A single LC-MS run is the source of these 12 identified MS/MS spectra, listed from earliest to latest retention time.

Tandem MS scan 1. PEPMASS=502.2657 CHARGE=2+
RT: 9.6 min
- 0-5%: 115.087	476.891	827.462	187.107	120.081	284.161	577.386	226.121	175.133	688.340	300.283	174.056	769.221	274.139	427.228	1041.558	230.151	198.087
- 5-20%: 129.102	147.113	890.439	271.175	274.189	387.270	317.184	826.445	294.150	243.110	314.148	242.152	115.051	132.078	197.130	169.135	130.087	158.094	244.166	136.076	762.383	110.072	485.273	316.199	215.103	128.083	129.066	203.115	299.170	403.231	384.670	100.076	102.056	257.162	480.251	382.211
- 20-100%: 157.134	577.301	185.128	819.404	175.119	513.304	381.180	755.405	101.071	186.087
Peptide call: LAGGQPVSM[Oxidation]K (high, 99%)
Precursor mass error: +0.0 ppm
Explained intensity: 75%
Measured neutral mass: 1002.517 Da
Assigned peaks: 101.071: imm. Q, 115.051: int(GG), 129.066: int(AG), 129.102: y1-H2O, 130.087: y1-NH3, 147.113: y1, 157.134: a2, 158.094: int(GQ-CO), 169.135: int(PV-CO), 185.128: b2, 186.087: int(GQ), 187.107: int(VS), 197.130: int(PV), 230.151: y2-CH4SO, 242.152: b3, 243.110: int(GGQ), 271.175: a4, 284.161: int(PVS), 294.150: y2, 299.170: b4, 314.148: int(AGGQ), 317.184: y3-CH4SO, 381.180: y3, 382.211: int(GQPV), 427.228: b5, 480.251: y4, 513.304: y5-CH4SO, 577.301: y5, 688.340: y6-NH3, 755.405: y8-CH4SO, 762.383: y7, 819.404: y8, 826.445: y9-CH4SO, 890.439: y9

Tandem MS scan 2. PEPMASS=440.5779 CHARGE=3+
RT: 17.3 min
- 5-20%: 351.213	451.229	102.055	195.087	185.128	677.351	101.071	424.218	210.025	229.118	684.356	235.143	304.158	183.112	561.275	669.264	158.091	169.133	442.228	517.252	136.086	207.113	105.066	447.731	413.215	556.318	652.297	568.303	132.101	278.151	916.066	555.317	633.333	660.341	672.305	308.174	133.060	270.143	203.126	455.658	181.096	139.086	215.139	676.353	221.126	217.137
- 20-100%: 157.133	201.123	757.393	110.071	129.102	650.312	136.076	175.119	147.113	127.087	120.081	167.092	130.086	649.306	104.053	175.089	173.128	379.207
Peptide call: AIALGHPVGASGNR (fairly high, 85%)
Precursor mass error: +1.0 ppm
Explained intensity: 30%
Measured neutral mass: 1318.712 Da
Assigned peaks: 110.071: imm. H, 157.133: a2, 158.091: y1-NH3, 175.119: y1, 185.128: b2, 308.174: int(LGH), 379.207: y8++, 447.731: y9++, 561.275: y6, 568.303: y12++, 660.341: y7, 757.393: y8

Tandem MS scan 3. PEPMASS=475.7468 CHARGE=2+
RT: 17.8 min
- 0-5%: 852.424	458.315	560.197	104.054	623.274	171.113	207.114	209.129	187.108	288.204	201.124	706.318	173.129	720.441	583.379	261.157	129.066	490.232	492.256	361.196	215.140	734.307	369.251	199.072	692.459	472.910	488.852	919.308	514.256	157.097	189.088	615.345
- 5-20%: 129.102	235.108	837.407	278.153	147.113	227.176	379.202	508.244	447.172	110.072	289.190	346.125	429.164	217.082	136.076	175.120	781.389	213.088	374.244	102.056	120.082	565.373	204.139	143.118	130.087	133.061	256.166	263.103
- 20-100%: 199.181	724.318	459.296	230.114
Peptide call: IITDETMK (high, 99%)
Precursor mass error: +0.0 ppm
Explained intensity: 55%
Measured neutral mass: 949.479 Da
Assigned peaks: 102.056: imm. E, 104.054: imm. M, 129.102: y1-H2O, 130.087: y1-NH3, 147.113: y1, 189.088: int(TD-CO), 199.072: int(TD-H2O), 199.181: a2, 215.140: int(IT), 217.082: int(TD), 227.176: b2, 278.153: y2, 346.125: int(TDE), 379.202: y3, 447.172: int(TDET), 490.232: y4-H2O, 508.244: y4, 623.274: y5, 724.318: y6, 837.407: y7

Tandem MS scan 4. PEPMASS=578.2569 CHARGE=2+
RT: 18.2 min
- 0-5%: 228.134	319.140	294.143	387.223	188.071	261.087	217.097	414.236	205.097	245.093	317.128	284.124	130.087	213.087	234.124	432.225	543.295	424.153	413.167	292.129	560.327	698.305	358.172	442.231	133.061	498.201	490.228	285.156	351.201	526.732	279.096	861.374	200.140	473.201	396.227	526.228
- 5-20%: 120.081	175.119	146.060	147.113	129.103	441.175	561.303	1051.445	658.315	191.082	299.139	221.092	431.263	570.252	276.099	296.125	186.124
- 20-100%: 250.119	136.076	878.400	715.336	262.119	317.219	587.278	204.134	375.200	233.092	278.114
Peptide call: NYYGAPDAER (high, 99%)
Precursor mass error: -0.0 ppm
Explained intensity: 60%
Measured neutral mass: 1154.499 Da
Assigned peaks: 136.076: imm. Y, 175.119: y1, 213.087: int(PD), 221.092: int(YG), 250.119: a2, 261.087: b2-NH3, 278.114: b2, 284.124: int(APD), 292.129: int(YGA), 294.143: y5++, 358.172: y7++, 375.200: y3, 413.167: int(PDAE), 424.153: b3-NH3, 441.175: b3, 473.201: y4-NH3, 490.228: y4, 498.201: b4, 570.252: y5-NH3, 587.278: y5, 658.315: y6, 698.305: y7-NH3, 715.336: y7, 861.374: y8-NH3, 878.400: y8

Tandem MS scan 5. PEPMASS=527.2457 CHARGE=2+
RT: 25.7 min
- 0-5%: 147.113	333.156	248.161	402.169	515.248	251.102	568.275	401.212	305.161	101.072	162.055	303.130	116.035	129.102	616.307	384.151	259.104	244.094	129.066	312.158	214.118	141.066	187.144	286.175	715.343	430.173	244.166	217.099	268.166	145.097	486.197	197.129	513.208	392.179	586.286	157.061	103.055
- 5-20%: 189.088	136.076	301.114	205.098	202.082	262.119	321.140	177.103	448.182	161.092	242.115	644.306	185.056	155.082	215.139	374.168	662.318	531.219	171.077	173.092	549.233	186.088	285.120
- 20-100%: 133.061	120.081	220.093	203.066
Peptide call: FGGADTLATSN (high, 99%)
Precursor mass error: -0.6 ppm
Explained intensity: 81%
Measured neutral mass: 1052.477 Da
Assigned peaks: 101.072: int(GA-CO), 116.035: y1-NH3, 120.081: imm. F, 129.066: int(GA), 133.061: y1, 145.097: int(AT-CO), 155.082: int(AT-H2O), 161.092: int(TS-CO), 171.077: int(TS-H2O), 173.092: int(AT), 177.103: a2, 186.088: int(GGA), 187.144: int(TL-CO), 189.088: int(TS), 197.129: int(TL-H2O), 202.082: y2-H2O, 203.066: y2-NH3, 205.098: b2, 215.139: int(TL), 220.093: y2, 244.094: int(GAD), 262.119: b3, 268.166: int(TLA-H2O), 286.175: int(TLA), 301.114: int(GGAD), 303.130: y3-H2O, 305.161: a4, 321.140: y3, 333.156: b4, 374.168: y4-H2O, 392.179: y4, 430.173: b5-H2O, 448.182: b5, 531.219: b6-H2O, 549.233: b6, 644.306: b7-H2O, 662.318: b7, 715.343: b8-H2O

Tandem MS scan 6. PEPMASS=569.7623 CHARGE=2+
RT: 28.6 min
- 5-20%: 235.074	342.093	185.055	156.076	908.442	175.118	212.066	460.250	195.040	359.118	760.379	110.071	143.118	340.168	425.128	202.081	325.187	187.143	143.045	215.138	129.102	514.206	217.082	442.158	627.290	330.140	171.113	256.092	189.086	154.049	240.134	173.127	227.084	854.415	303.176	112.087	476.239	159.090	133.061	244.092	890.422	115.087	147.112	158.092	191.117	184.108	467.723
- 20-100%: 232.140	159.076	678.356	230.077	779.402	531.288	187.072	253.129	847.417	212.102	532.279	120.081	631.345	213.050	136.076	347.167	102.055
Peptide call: DNETFALDGR via the M+1 peak (high, 99%)
Explained intensity: 49%
Measured neutral mass: 1137.510 Da (M+1 peak)
Assigned peaks: 102.055: imm. E, 112.087: imm. R-NH3, 120.081: imm. F, 158.092: y1-NH3, 175.118: y1, 202.081: a2, 212.066: b2-H2O, 213.050: b2-NH3, 230.077: b2, 232.140: y2, 244.092: int(NE), 330.140: y3-NH3, 342.093: b3-NH3, 347.167: y3, 359.118: b3, 442.158: b4-H2O, 460.250: y4, 531.288: y5, 678.356: y6, 779.402: y7, 908.442: y8

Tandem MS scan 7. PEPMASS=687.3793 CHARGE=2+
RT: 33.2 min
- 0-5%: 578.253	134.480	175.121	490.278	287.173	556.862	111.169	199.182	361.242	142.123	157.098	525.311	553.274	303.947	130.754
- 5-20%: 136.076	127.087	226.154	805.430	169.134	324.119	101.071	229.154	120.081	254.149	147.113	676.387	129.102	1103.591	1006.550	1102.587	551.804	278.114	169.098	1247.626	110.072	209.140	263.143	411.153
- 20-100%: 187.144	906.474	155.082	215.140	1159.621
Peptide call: TIGPVTESVETLK (high, 99%)
Precursor mass error: -0.7 ppm
Explained intensity: 63%
Measured neutral mass: 1372.744 Da
Assigned peaks: 127.087: int(GP-CO), 129.102: y1-H2O, 147.113: y1, 155.082: int(GP), 187.144: a2, 215.140: b2, 254.149: b3-H2O, 361.242: y3, 490.278: y4, 551.804: y10++, 676.387: y6, 805.430: y7, 906.474: y8, 1102.587: y10, 1103.591: y10 isotope, 1159.621: y11

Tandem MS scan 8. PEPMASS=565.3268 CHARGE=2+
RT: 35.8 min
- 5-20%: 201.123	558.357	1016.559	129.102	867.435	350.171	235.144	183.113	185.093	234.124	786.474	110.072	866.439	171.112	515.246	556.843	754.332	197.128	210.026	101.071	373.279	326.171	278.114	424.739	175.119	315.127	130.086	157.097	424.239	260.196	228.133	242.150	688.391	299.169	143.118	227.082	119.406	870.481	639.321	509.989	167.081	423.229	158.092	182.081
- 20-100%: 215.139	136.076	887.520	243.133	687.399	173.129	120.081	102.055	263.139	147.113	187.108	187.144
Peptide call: LETVENALLK (high, 99%)
Precursor mass error: +0.0 ppm
Explained intensity: 45%
Measured neutral mass: 1128.639 Da
Assigned peaks: 102.055: imm. E, 129.102: y1-H2O, 130.086: y1-NH3, 147.113: y1, 215.139: a2, 243.133: b2, 260.196: y2, 299.169: int(NAL), 315.127: int(ENA), 326.171: b3-H2O, 373.279: y3, 558.357: y5, 687.399: y6, 786.474: y7, 870.481: y8-NH3, 887.520: y8, 1016.559: y9

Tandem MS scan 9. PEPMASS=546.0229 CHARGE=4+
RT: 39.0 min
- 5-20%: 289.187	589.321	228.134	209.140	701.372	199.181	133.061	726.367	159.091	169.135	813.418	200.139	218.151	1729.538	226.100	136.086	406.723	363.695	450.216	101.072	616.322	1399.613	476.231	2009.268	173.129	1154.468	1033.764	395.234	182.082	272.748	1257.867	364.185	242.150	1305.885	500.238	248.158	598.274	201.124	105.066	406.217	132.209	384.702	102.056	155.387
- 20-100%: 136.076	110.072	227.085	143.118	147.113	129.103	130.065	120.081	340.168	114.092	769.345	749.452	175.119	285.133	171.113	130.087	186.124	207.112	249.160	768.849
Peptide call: LGLNVFHVDEENSHIDVDK via the M+1 peak (fairly high, 90%)
Explained intensity: 35%
Measured neutral mass: 2180.062 Da (M+1 peak)
Assigned peaks: 102.056: imm. E, 110.072: imm. H, 120.081: imm. F, 129.103: y1-H2O, 130.087: y1-NH3, 143.118: a2, 147.113: y1, 171.113: b2, 363.695: y6++, 476.231: y4, 589.321: y5, 726.367: y6, 768.849: y13++, 769.345: y13++ isotope, 813.418: y7, 1399.613: y12

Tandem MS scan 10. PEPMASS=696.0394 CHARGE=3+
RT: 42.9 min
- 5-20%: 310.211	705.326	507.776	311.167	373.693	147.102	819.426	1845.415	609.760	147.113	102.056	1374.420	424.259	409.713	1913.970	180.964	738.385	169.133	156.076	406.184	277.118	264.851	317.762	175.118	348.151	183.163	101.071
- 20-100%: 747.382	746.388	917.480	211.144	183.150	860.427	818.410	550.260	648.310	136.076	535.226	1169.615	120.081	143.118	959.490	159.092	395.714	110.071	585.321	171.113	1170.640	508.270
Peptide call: VAPGHNEIVPLVNPVNAW[Dioxidation]K (fairly high, 90%)
Precursor mass error: -2.1 ppm
Explained intensity: 64%
Measured neutral mass: 2085.096 Da
Assigned peaks: 102.056: imm. E, 110.071: imm. H, 143.118: a2, 147.113: y1, 159.092: imm. W, 171.113: b2, 183.150: int(PL-CO), 211.144: int(PL), 310.211: int(IVP), 348.151: y2-NH3, 373.693: y6++, 406.184: int(PGHN), 409.713: b8++, 507.776: b10++, 535.226: int(PGHNE), 550.260: y4, 585.321: y10++, 648.310: int(PGHNEI), 705.326: b7, 746.388: y6, 818.410: b8, 860.427: y7, 917.480: b9, 959.490: y8, 1169.615: y10

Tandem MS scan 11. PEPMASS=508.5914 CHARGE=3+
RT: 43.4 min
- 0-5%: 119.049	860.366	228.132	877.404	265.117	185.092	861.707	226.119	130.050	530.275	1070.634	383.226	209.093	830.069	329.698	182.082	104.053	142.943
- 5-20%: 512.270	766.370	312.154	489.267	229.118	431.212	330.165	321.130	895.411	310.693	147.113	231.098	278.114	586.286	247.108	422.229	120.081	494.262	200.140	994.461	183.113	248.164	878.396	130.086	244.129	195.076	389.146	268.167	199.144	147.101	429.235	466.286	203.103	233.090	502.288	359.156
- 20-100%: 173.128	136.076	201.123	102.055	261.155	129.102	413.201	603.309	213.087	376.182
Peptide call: SIETVVEYNLDNK (high, 99%)
Precursor mass error: +0.6 ppm
Explained intensity: 79%
Measured neutral mass: 1522.752 Da
Assigned peaks: 102.055: imm. E, 129.102: y1-H2O, 130.086: y1-NH3, 136.076: imm. Y, 147.113: y1, 173.128: a2, 183.113: b2-H2O, 199.144: int(VV), 200.140: int(NL-CO), 201.123: b2, 203.103: int(ET-CO), 213.087: int(ET-H2O), 228.132: int(NL), 229.118: int(VE), 231.098: int(ET), 244.129: y2-NH3, 261.155: y2, 278.114: int(YN), 312.154: b3-H2O, 330.165: b3, 359.156: y3-NH3, 376.182: y3, 413.201: b4-H2O, 429.235: int(ETVV), 431.212: b4, 489.267: y4, 512.270: b5-H2O, 586.286: y5-NH3, 603.309: y5, 766.370: y6, 877.404: y7-H2O, 895.411: y7

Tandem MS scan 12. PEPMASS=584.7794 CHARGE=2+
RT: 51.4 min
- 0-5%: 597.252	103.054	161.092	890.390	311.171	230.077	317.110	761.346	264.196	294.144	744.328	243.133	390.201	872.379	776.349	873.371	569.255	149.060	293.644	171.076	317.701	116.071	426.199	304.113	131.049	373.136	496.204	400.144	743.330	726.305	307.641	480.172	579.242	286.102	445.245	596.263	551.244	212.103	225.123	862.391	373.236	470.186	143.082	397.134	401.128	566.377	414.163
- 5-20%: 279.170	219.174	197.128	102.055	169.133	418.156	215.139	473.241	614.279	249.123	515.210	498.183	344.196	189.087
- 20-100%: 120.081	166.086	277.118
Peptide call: TSDNPVFELF (high, 99%)
Precursor mass error: -0.5 ppm
Explained intensity: 84%
Measured neutral mass: 1167.544 Da
Assigned peaks: 102.055: imm. E, 120.081: imm. F, 161.092: a2, 166.086: y1, 169.133: int(PV-CO), 171.076: b2-H2O, 189.087: b2, 197.128: int(PV), 212.103: int(NP), 215.139: int(EL-CO), 225.123: int(EL-H2O), 230.077: int(DN), 243.133: int(EL), 249.123: int(FE-CO), 277.118: int(FE), 279.170: y2, 286.102: b3-H2O, 304.113: b3, 311.171: int(NPV), 317.110: int(SDN), 344.196: int(PVF), 390.201: y3-H2O, 400.144: b4-H2O, 401.128: b4-NH3, 414.163: int(SDNP), 418.156: b4, 426.199: int(DNPV), 473.241: int(PVFE), 498.183: b5-NH3, 515.210: b5, 596.263: b6-H2O, 597.252: b6-NH3, 614.279: b6, 743.330: b7-H2O, 761.346: b7, 862.391: a8, 872.379: b8-H2O, 873.371: b8-NH3, 890.390: b8

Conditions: Proteins were digested with trypsin. These are HCD spectra acquired on Q Exactive HF.